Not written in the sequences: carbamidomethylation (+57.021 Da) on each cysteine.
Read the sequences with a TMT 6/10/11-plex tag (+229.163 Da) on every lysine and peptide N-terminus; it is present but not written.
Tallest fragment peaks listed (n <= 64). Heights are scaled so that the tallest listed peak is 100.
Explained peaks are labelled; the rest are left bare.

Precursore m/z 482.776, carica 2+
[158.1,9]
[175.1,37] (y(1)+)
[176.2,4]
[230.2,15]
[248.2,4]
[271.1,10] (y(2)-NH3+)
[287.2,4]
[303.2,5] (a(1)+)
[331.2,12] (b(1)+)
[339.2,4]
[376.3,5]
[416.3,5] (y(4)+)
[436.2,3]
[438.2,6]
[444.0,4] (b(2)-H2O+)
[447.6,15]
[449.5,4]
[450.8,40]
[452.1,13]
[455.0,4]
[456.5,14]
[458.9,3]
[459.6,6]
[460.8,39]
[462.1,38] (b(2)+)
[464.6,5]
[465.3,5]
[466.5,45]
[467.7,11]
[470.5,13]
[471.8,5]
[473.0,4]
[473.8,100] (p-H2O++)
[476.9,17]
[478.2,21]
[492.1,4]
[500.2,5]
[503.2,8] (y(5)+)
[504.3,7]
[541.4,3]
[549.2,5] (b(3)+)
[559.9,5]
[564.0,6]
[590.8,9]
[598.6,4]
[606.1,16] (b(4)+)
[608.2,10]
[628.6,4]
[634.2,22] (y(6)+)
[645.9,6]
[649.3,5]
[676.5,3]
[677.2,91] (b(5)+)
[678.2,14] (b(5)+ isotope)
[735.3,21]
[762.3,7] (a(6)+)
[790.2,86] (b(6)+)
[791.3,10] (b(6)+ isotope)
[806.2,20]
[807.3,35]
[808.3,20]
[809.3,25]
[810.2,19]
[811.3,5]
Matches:
  TMSGAIR	99%
PTMs: only the fixed ones
Matched intensity: 47%
Backbone bonds with an ion: 6 of 6
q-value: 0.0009
Taxon: Mus musculus
Order not fixed by the main ion series: none

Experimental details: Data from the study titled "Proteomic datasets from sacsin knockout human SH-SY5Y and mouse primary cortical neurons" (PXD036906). Origin (species): Mus musculus. Enzyme used for proteolysis: trypsin. Which fragmentation method? CID. Fragment masses are of low resolution, good to about 0.5 m/z.